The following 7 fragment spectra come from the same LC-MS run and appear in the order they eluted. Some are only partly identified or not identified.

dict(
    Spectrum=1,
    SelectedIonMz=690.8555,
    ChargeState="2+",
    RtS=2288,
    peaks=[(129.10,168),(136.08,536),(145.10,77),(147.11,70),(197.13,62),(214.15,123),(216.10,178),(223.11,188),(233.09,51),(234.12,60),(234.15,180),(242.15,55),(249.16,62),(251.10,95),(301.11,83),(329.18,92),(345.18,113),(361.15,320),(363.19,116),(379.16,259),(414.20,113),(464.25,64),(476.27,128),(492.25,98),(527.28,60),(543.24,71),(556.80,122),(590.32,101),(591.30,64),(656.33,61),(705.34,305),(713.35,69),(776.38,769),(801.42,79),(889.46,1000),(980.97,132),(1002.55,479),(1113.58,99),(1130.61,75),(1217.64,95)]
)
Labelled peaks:
y1 147.11
y2 234.15
y3 363.19
y4 476.27
y5 590.32
y6 705.34
y7 776.38
y8 889.46
y9 1002.55
y10 1130.61
y11 1217.64
b2 251.10
b3 379.16
b4 492.25
y1-H2O 129.10
y3-H2O 345.18
y10-NH3 1113.58
y10-H2O^2+ 556.80
b2-H2O 233.09
b3-H2O 361.15
a2 223.11
a4 464.25
QI-CO internal 214.15
SQ internal 216.10
QI internal 242.15
AN(deam)N internal 301.11
SQI internal 329.18
LAN(deam)N internal 414.20
immonium Y 136.08
Putative IDs:
  YSQILAN(deam)NLESK | 0.55
  YSQILANN(deam)LESK | 0.45

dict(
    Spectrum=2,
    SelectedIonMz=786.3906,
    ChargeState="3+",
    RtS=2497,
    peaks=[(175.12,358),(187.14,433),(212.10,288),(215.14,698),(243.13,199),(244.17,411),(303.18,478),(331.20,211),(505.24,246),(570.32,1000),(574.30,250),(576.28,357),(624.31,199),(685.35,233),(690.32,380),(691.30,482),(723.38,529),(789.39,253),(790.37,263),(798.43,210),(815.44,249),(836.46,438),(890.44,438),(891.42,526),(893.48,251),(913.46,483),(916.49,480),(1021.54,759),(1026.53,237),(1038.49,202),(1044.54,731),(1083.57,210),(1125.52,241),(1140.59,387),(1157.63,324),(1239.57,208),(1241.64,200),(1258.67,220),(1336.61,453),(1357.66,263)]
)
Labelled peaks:
y1 175.12
y3 303.18
y5 505.24
y6 576.28
y7 691.30
y8 790.37
y9 891.42
y10 1038.49
y11 1125.52
y12 1239.57
y13 1336.61
b7 624.31
b8 723.38
b9 836.46
b10 893.48
b11 1021.54
PN internal 212.10
Putative IDs:
  GTGLHSAVLGQPNSFTVN(deam)ASN(deam)AGR | 0.95
Calculated mass: 2356.1408 Da

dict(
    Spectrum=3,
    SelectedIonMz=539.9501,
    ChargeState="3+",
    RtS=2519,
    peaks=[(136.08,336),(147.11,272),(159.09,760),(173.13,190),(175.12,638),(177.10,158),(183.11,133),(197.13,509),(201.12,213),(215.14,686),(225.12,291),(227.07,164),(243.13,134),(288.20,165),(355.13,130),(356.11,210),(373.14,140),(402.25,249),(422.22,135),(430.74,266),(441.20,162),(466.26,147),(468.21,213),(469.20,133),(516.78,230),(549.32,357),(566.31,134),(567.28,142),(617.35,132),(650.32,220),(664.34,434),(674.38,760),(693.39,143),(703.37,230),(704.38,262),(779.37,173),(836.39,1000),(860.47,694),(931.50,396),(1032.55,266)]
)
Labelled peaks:
y1 147.11
y6 674.38
y7 860.47
y7^2+ 430.74
y8 931.50
y8^2+ 466.26
y9 1032.55
y9^2+ 516.78
y10^2+ 566.31
b3 373.14
y7-NH3^2+ 422.22
b2-NH3 227.07
b3-H2O 355.13
b3-NH3 356.11
b4-H2O 468.21
b4-NH3 469.20
b5-H2O 567.28
VT-CO internal 173.13
VT-H2O internal 183.11
VT internal 201.12
EI-CO internal 215.14
EI-H2O internal 225.12
EI internal 243.13
immonium W 159.09
Putative IDs:
  QDEIVTAWGNLKDK isolated at M+1 | 0.99
Calculated mass: 1615.8206 Da

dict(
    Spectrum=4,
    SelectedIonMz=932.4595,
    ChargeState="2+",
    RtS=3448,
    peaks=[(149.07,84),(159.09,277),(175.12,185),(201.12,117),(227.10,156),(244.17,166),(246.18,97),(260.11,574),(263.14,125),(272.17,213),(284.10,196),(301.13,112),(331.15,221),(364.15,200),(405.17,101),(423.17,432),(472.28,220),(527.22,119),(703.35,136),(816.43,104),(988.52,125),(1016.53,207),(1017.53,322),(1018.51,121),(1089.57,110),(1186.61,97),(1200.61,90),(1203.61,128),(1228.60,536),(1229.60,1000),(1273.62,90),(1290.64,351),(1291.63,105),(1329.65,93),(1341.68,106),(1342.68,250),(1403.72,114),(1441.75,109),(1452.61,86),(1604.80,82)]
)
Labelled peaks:
y1 175.12
y10 1016.53
y12 1228.60
y13 1341.68
b2 260.11
b3 423.17
y10 isotope 1017.53
y12 isotope 1229.60
y13 isotope 1342.68
Putative IDs:
  MQYVLPDGSMLEVGPAR isolated at M+1 | 0.85
Calculated mass: 1861.9066 Da

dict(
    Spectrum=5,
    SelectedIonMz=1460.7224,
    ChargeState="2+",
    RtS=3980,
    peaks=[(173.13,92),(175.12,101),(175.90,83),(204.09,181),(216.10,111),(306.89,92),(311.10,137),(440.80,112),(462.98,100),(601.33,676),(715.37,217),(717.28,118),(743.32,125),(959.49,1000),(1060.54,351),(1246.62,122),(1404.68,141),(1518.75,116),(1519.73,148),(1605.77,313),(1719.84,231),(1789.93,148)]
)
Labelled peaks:
y1 175.12
y5 601.33
y6 715.37
y8 959.49
y9 1060.54
y10 1246.62
y12 1404.68
y13 1518.75
y14 1605.77
b3 216.10
b8-NH3 743.32
Putative IDs:
  SGAISTNELQQALSNGTWTPFNPETVR isolated at M+2 | 0.55
  SGAISTNELQQALSN(deam)GTWTPFNPETVR isolated at M+1 | 0.30
  SGAISTN(deam)ELQQALSNGTWTPFNPETVR isolated at M+1 | 0.05

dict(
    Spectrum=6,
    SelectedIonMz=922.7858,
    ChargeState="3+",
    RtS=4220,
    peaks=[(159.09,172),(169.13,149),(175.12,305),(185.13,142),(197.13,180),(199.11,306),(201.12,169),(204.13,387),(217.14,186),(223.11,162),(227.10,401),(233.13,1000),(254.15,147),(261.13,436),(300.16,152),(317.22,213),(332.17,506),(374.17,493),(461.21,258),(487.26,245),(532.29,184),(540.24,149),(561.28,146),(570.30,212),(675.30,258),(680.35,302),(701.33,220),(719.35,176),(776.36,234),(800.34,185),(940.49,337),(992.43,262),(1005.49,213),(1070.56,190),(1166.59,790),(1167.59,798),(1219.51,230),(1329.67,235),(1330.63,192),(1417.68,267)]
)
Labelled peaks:
y2 204.13
y3 317.22
y6 680.35
y8 940.49
y10 1166.59
y11 1329.67
b2 261.13
b3 332.17
b4 461.21
b6 675.30
b7 776.36
b2-CH4SO 197.13
b12-NH3 1219.51
a2 233.13
IA internal 185.13
PE-CO internal 199.11
IS internal 201.12
PE internal 227.10
AEV internal 300.16
PEF internal 374.17
PEFL internal 487.26
PEFLTM internal 719.35
y10 isotope 1167.59
Putative IDs:
  M(ox)IAEVDTTNSGTISYPEFLTMMLGK isolated at M+1 | 0.55
  M(ox)IAEVDTTN(deam)SGTISYPEFLTMMLGK | 0.35

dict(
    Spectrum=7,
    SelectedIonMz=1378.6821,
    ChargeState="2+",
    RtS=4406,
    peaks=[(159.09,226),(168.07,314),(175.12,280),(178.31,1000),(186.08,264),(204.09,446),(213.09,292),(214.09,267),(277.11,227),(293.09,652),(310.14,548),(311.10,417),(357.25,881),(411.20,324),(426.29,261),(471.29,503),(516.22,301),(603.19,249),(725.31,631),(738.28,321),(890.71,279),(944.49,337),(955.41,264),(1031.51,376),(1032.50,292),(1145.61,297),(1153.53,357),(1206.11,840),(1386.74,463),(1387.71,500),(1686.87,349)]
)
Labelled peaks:
y3 357.25
y4 471.29
y8 944.49
y9 1031.51
y12 1386.74
b9 955.41
b2-H2O 213.09
b7-H2O 738.28
DPP internal 310.14
immonium W 159.09
Putative IDs:
  ETDPPDTAQNWIELLSGETWNPLK isolated at M+2 | 0.85
Calculated mass: 2753.3184 Da

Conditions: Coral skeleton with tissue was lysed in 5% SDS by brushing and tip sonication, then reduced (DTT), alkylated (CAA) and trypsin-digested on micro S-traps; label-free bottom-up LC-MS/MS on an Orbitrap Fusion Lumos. Sample conditions: organism: Pseudodiploria clivosa; material: coral nubbin (tissue with skeleton). For digestion, trypsin was used. Source instrument: Orbitrap Fusion Lumos.